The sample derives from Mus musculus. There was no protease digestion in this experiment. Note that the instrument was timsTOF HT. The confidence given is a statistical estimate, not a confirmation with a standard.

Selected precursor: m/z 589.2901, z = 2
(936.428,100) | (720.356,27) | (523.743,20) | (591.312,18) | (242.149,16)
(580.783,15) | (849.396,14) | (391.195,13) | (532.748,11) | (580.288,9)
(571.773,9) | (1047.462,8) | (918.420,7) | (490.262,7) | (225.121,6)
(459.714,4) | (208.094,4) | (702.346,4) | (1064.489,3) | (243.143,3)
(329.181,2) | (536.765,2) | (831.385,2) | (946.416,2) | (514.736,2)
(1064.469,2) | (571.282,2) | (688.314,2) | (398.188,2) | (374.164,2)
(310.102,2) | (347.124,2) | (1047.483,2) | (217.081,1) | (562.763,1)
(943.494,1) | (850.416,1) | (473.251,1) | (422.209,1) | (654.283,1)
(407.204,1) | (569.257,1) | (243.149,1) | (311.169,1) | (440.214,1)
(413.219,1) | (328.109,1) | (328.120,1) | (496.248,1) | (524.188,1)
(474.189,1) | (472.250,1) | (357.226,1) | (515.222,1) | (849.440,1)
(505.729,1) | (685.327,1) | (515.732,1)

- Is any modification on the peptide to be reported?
  None to report.

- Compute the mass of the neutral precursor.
  1176.566 Da, the result of (m/z minus 1.00728) times 2.

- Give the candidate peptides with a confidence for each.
  LQSEETVRES (confident, 99%)

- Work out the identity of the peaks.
    217.081 y2-H2O
  225.121 b2-NH3
  242.149 b2
  243.149 b2 isotope
  311.169 b3-H2O
  329.181 b3
  357.226 TVR internal
  374.164 y3-NH3
  391.195 y3
  440.214 b4-H2O
  459.714 y8-H2O²⁺
  472.250 b8²⁺
  490.262 y4
  523.743 y9-H2O²⁺
  532.748 y9²⁺
  536.765 b9²⁺
  569.257 b5-H2O
  580.288 precursor-H2O²⁺
  580.783 precursor-NH3²⁺
  591.312 y5
  688.314 b6
  702.346 y6-H2O
  720.356 y6
  831.385 y7-H2O
  849.396 y7
  918.420 y8-H2O
  936.428 y8
  943.494 b8
  1047.462 y9-NH3
  1064.489 y9

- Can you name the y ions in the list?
  y3, y4, y5, y6, y7, y8 and y9.